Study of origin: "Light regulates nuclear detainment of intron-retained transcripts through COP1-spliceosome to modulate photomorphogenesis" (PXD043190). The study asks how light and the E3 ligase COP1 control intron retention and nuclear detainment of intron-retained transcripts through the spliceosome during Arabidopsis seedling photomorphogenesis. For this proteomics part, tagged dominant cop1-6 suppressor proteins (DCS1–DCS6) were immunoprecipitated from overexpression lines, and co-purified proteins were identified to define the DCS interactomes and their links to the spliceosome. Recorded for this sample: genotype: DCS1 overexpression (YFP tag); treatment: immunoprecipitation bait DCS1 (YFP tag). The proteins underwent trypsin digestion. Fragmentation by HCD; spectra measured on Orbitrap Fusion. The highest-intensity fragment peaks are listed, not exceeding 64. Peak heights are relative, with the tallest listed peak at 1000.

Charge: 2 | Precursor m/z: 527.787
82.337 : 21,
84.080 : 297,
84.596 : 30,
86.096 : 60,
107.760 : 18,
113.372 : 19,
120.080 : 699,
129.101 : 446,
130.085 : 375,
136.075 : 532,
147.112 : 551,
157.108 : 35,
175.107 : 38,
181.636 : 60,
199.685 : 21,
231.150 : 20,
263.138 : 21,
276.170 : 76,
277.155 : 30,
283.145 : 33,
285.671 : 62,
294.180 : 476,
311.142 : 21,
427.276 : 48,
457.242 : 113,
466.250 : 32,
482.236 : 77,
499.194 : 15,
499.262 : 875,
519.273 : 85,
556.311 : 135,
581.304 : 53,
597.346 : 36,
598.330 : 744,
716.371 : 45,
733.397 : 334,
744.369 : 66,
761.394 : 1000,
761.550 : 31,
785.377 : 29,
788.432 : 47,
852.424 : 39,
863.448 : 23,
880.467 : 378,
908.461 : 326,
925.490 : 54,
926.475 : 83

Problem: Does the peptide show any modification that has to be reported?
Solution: Negative.

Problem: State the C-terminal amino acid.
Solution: Lysine, symbol K.

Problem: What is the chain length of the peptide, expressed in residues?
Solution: A total of 8 residues.

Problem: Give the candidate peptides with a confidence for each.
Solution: RINDVYFK
Assignment confidence: 99%

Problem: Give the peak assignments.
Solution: 84.080 [immonium K-NH3]; 86.096 [immonium L/I]; 120.080 [immonium F]; 129.101 [y1-H2O+]; 130.085 [y1-NH3+]; 136.075 [immonium Y]; 147.112 [y1+]; 263.138 [int. VY]; 276.170 [y2-H2O+]; 277.155 [y2-NH3+]; 294.180 [y2+]; 457.242 [y3+]; 482.236 [b4-NH3+]; 499.262 [b4+]; 519.273 [precursor-NH3++]; 556.311 [y4+]; 581.304 [b5-NH3+]; 598.330 [b5+]; 733.397 [a6+]; 744.369 [b6-NH3+]; 761.394 [b6+]; 785.377 [y6+]; 880.467 [a7+]; 908.461 [b7+]

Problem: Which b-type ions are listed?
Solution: b4, b5, b6 and b7.

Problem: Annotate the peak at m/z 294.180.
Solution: Peak m/z 294.180 -> y2+: the last 2 residues (FK), charge 1+.